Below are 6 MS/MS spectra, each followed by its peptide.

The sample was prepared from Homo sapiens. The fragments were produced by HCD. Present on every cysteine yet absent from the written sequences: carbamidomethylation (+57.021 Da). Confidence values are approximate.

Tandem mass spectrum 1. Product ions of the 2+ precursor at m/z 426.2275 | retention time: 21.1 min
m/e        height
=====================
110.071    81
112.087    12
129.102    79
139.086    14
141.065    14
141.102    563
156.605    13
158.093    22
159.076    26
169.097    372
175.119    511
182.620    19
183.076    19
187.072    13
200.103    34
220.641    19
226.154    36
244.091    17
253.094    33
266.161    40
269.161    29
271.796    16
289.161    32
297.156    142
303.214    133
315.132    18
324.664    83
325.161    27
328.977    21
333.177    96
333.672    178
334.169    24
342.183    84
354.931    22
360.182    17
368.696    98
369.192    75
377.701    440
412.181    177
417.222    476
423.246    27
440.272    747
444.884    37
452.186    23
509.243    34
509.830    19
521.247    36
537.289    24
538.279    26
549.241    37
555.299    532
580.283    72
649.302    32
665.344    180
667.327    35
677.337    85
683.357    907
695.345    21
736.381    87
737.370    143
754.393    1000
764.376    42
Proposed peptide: PAQDHKR
How sure: near certain, 99%
Other contenders: none found
Modifications: none
Calculated monoisotopic mass: 850.4409 Da
Precursor mass error: -0.6 ppm
Peak labels: 175.119: y1 +R, 303.214: y2 +K, 440.272: y3 +H, 555.299: y4 +D, 683.357: y5 +Q, 342.183: y5²⁺, 754.393: y6 +A, 377.701: y6²⁺, 169.097: b2 +PA, 297.156: b3 +Q, 412.181: b4 +D, 549.241: b5 +H, 677.337: b6 +K, 158.093: y1-NH3, 423.246: y3-NH3, 537.289: y4-H2O, 665.344: y5-H2O, 333.177: y5-H2O²⁺, 333.672: y5-NH3²⁺, 736.381: y6-H2O, 737.370: y6-NH3, 368.696: y6-H2O²⁺, 369.192: y6-NH3²⁺, 141.102: a2, 269.161: a3, 521.247: a5, 417.222: parent-H2O²⁺, 200.103: internal-AQ, 244.091: internal-QD, 253.094: internal-DH, 266.161: internal-HK, 315.132: internal-AQD, 452.186: internal-AQDH, 509.243: internal-QDHK, 110.071: Imm-H, 112.087: Imm-R-NH3

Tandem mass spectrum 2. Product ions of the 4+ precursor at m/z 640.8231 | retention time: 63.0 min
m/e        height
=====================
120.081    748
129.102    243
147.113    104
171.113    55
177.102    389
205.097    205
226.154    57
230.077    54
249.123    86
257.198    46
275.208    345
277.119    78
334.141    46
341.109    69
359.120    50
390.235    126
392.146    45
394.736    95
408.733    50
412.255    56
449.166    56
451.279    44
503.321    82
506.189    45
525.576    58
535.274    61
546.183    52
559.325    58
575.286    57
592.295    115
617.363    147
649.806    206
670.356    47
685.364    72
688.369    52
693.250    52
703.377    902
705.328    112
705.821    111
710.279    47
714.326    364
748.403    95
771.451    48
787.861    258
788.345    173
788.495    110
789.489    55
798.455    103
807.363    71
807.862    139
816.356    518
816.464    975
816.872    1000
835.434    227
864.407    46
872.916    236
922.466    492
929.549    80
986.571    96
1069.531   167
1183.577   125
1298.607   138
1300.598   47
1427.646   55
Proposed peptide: KPSVFSGLLGFEDNFSSMNLDKK
How sure: near certain, 99%
Other contenders: none found
Modifications: none
Calculated monoisotopic mass: 2559.2679 Da
Precursor mass error: -1.8 ppm
Peak labels: 147.113: y1 +K, 275.208: y2 +K, 390.235: y3 +D, 503.321: y4 +L, 617.363: y5 +N, 748.403: y6 +M, 835.434: y7 +S, 922.466: y8 +S, 1069.531: y9 +F, 535.274: y9²⁺, 1183.577: y10 +N, 592.295: y10²⁺, 1298.607: y11 +D, 649.806: y11²⁺, 1427.646: y12 +E, 714.326: y12²⁺, 787.861: y13²⁺ +F, 525.576: y13³⁺, 872.916: y15²⁺ +LG, 226.154: b2 +KP, 412.255: b4 +SV, 559.325: b5 +F, 703.377: b7 +SG, 816.464: b8 +L, 408.733: b8²⁺, 929.549: b9 +L, 986.571: b10 +G, 129.102: y1-H2O, 257.198: y2-H2O, 705.328: y12-H2O²⁺, 705.821: y12-NH3²⁺, 807.363: y14-H2O²⁺, 807.862: y14-NH3²⁺, 864.407: y15-NH3²⁺, 685.364: b7-H2O, 798.455: b8-H2O, 171.113: internal-GL, 177.102: internal-GF-CO, 205.097: internal-GF, 230.077: internal-DN, 249.123: internal-FE-CO, 277.119: internal-FE, 334.141: internal-GFE, 341.109: internal-EDN-H2O, 359.120: internal-EDN, 392.146: internal-FED, 449.166: internal-GFED, 506.189: internal-FEDN, 575.286: internal-PSVFSG, 120.081: Imm-F

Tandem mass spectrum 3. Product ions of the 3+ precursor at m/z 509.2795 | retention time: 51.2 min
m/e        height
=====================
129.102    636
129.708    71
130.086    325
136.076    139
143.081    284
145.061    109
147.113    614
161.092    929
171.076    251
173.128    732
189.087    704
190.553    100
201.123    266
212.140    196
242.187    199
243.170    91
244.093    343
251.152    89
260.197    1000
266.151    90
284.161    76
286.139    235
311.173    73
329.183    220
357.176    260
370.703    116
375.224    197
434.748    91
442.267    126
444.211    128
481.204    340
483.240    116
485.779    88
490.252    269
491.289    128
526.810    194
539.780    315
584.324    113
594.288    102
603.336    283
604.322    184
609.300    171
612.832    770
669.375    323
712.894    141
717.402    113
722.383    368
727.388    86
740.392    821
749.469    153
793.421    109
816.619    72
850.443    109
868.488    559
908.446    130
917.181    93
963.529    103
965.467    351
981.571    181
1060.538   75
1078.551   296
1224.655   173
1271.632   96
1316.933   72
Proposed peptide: TSLGDAIKHLDDLK
How sure: near certain, 99%
Other contenders: none found
Modifications: none
Calculated monoisotopic mass: 1524.8148 Da
Precursor mass error: +1.2 ppm
Peak labels: 147.113: y1 +K, 260.197: y2 +L, 375.224: y3 +D, 490.252: y4 +D, 603.336: y5 +L, 740.392: y6 +H, 370.703: y6²⁺, 868.488: y7 +K, 434.748: y7²⁺, 981.571: y8 +I, 491.289: y8²⁺, 526.810: y9²⁺ +A, 584.324: y10²⁺ +D, 1224.655: y11 +G, 612.832: y11²⁺, 669.375: y12²⁺ +L, 712.894: y13²⁺ +S, 189.087: b2 +TS, 129.102: y1-H2O, 130.086: y1-NH3, 242.187: y2-H2O, 243.170: y2-NH3, 722.383: y6-H2O, 604.322: y11-NH3²⁺, 171.076: b2-H2O, 284.161: b3-H2O, 161.092: a2, 173.128: internal-SL-CO, 201.123: internal-SL, 244.093: internal-GDA, 251.152: internal-HL, 286.139: internal-LGD, 357.176: internal-LGDA, 481.204: internal-HLDD

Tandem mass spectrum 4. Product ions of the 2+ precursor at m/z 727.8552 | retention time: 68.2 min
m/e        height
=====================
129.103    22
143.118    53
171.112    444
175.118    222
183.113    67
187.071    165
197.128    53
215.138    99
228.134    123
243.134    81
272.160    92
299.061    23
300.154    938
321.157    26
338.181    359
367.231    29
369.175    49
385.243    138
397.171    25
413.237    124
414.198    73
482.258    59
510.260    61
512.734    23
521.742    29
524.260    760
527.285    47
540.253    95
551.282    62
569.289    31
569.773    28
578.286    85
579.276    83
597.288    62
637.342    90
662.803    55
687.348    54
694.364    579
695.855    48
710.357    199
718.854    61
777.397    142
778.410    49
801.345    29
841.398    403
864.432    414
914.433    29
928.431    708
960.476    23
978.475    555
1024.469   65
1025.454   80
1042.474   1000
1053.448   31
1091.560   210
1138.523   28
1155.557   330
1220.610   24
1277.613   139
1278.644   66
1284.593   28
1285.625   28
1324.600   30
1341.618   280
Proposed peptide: IGELNSM[Oxidation]GIWYR
How sure: near certain, 99%
Other contenders: none found
Modifications: oxidation on M7
Calculated monoisotopic mass: 1453.7024 Da
Precursor mass error: -4.5 ppm
Peak labels: 175.118: y1 +R, 338.181: y2 +Y, 524.260: y3 +W, 637.342: y4 +I, 694.364: y5 +G, 841.398: y6 +M[Oxidation], 928.431: y7 +S, 1042.474: y8 +N, 521.742: y8²⁺, 1155.557: y9 +L, 578.286: y9²⁺, 1284.593: y10 +E, 1341.618: y11 +G, 171.112: b2 +IG, 300.154: b3 +E, 413.237: b4 +L, 527.285: b5 +N, 321.157: y2-NH3, 777.397: y6-CH4SO, 864.432: y7-CH4SO, 978.475: y8-CH4SO, 1024.469: y8-H2O, 1025.454: y8-NH3, 512.734: y8-H2O²⁺, 1091.560: y9-CH4SO, 1138.523: y9-NH3, 569.773: y9-NH3²⁺, 1324.600: y11-NH3, 662.803: y11-NH3²⁺, 597.288: b6-NH3, 801.345: b8-NH3, 914.433: b9-NH3, 143.118: a2, 272.160: a3, 385.243: a4, 695.855: parent-CH4SO²⁺, 718.854: parent-H2O²⁺, 187.071: internal-GE, 215.138: internal-EL-CO, 228.134: internal-LN, 243.134: internal-EL, 414.198: internal-GELN

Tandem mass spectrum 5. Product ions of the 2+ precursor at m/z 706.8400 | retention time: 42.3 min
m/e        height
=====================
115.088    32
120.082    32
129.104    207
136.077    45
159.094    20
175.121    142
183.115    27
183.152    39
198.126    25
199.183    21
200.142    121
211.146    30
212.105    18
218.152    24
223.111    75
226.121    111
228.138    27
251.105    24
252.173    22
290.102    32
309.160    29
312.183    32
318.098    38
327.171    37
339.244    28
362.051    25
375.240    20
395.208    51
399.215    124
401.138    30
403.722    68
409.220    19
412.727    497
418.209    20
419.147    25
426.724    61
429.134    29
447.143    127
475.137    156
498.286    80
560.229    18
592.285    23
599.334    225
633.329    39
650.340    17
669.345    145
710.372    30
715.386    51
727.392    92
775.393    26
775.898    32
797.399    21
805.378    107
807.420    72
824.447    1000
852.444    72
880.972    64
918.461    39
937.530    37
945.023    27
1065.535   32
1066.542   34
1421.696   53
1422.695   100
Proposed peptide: [Acetyl]-CCLIPQTVSHR
How sure: near certain, 99%
Other contenders: none found
Modifications: acetylation on the N-terminus
Calculated monoisotopic mass: 1411.6700 Da
Precursor mass error: -3.2 ppm
Peak labels: 175.121: y1 +R, 312.183: y2 +H, 399.215: y3 +S, 498.286: y4 +V, 599.334: y5 +T, 727.392: y6 +Q, 824.447: y7 +P, 412.727: y7²⁺, 937.530: y8 +I, 710.372: y6-NH3, 807.420: y7-NH3, 403.722: y7-H2O²⁺, 183.152: internal-IP-CO, 198.126: internal-PQ-CO, 211.146: internal-IP, 226.121: internal-PQ, 309.160: internal-PQT-H2O, 327.171: internal-PQT

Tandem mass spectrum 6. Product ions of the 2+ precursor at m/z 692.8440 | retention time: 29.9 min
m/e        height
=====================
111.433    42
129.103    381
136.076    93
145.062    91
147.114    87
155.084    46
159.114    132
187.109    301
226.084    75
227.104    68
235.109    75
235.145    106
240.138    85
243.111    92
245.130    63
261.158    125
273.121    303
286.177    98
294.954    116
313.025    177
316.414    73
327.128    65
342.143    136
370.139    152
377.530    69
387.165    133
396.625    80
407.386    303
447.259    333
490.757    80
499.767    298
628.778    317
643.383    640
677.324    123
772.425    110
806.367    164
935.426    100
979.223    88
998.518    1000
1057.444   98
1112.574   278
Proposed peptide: SGQNPEEPVSVNK
How sure: near certain, 99%
Other contenders: none found
Modifications: none
Calculated monoisotopic mass: 1383.6630 Da
Precursor mass error: +7.5 ppm
Peak labels: 147.114: y1 +K, 261.158: y2 +N, 447.259: y4 +SV, 643.383: y6 +PV, 772.425: y7 +E, 998.518: y9 +PE, 499.767: y9²⁺, 1112.574: y10 +N, 145.062: b2 +SG, 273.121: b3 +Q, 387.165: b4 +N, 129.103: y1-H2O, 490.757: y9-H2O²⁺, 370.139: b4-NH3, 245.130: a3, 159.114: internal-VS-CO, 187.109: internal-VS, 227.104: internal-PE, 243.111: internal-QN, 286.177: internal-VSV